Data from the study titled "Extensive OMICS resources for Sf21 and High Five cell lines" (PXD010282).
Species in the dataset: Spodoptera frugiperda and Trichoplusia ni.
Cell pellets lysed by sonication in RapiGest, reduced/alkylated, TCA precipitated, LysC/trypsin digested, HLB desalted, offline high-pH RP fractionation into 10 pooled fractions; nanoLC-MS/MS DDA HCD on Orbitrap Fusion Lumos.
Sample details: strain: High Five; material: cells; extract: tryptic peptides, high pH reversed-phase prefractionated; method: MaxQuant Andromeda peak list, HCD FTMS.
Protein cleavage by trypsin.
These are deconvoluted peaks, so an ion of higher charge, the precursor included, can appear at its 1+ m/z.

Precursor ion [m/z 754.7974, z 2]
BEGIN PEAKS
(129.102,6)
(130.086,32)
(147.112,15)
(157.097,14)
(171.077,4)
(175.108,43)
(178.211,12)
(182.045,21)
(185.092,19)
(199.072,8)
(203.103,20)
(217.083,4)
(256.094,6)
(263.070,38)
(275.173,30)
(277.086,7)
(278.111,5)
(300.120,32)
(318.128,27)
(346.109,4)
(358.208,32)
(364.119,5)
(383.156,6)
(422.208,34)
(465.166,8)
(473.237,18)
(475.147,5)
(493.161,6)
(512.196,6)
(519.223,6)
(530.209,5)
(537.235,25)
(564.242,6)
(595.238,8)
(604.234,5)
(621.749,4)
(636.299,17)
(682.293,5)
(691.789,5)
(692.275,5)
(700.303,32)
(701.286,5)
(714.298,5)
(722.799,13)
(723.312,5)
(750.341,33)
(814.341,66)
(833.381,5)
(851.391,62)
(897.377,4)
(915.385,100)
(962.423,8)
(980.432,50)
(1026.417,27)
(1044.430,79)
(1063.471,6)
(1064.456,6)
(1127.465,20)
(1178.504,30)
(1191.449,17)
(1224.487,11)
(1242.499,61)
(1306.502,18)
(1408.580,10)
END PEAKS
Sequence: TTDM[Oxidation]ETNYDM[Oxidation]GAK (firm)
Modifications: oxidation on M4 and oxidation on M10; Chemical formula: C59H93N15O27S2; Theoretical neutral mass: 1507.5807 Da; Mass error: -0.3 ppm; Cleavages seen: 10 of 12; Measured neutral mass: 1507.580 Da; Stretches of unproven order: G11-A12
What each peak is: 915.385 is y8 | 1044.430 is y9 | 814.341 is y7 | 851.391 is y8-CH4SO | 1242.499 is y11-CH4SO | 980.432 is y9-CH4SO | 175.108 is a2 | 263.070 is DM[Oxidation] internal | 422.208 is y4 | 750.341 is y7-CH4SO | 358.208 is y4-CH4SO | 700.303 is y6 | 300.120 is b3-H2O | 130.086 is y1-NH3 | 275.173 is y3 | 318.128 is b3 | 1026.417 is y9-H2O | 537.235 is y5 | 203.103 is b2 | 1127.465 is y10-CH4SO | 185.092 is b2-H2O | 473.237 is y5-CH4SO | 1306.502 is y11 | 1191.449 is y10 | 636.299 is y6-CH4SO | 147.112 is y1 | 722.799 is prec-CH4SO 2+ | 465.166 is b4 | 199.072 is TD-H2O internal | 277.086 is M[Oxidation]E internal | 129.102 is y1-H2O | 493.161 is TDM[Oxidation]E internal | 519.223 is y5-H2O | 682.293 is y6-H2O | 364.119 is TDM[Oxidation] internal | 530.209 is b5-CH4SO | 897.377 is y8-H2O | 346.109 is TDM[Oxidation]-H2O internal | 217.083 is TD internal